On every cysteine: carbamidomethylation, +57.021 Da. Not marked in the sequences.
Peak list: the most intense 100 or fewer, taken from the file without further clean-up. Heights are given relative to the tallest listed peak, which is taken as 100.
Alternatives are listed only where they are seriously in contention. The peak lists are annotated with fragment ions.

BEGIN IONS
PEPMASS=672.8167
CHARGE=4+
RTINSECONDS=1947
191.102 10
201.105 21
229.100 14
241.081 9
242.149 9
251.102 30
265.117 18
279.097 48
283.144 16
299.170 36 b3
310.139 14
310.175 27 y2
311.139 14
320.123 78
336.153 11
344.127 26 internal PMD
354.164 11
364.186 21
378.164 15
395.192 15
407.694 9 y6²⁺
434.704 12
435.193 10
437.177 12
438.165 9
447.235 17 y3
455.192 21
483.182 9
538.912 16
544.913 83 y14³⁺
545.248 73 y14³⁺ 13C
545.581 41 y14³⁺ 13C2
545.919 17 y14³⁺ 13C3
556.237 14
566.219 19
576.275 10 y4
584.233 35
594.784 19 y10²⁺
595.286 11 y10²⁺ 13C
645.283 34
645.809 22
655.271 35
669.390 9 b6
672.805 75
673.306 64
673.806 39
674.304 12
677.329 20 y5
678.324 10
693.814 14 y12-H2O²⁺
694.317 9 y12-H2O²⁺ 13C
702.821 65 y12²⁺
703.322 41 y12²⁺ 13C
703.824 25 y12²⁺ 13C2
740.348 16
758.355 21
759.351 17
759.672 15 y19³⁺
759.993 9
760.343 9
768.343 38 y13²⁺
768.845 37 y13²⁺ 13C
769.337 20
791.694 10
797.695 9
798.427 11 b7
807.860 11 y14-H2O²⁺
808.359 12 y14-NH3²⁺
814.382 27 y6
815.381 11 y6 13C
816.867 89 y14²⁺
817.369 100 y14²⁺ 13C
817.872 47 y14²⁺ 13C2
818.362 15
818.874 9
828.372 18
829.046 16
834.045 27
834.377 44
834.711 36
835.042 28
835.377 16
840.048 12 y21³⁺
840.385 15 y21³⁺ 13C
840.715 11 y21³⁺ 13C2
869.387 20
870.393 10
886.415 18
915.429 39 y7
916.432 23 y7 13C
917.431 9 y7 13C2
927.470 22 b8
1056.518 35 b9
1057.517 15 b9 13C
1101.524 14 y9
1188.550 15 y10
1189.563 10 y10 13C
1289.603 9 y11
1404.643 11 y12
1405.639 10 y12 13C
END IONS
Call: AVQLKEEEEPMDTSSVTHTEHYK, probability 99%
Mods: none
Molecular formula: C114H178N30O43S
Monoisotopic mass: 2687.2385 Da
Mass error: -0.3 ppm
Intensity explained: 51%
Protein match: Heterogeneous nuclear ribonucleoprotein R (HNRNPR, O43390)
Position in protein: 9-31
Residues whose order the peaks leave open: A1-V2, K5-E6, S15-V16, Y22-K23

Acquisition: Sampled organism(s): Homo sapiens. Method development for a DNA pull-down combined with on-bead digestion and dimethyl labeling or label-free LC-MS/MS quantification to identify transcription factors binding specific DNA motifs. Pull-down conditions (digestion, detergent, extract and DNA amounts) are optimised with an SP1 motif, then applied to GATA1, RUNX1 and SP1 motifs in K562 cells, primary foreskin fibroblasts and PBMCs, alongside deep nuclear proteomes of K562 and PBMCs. The technique used to fragment the peptides was HCD.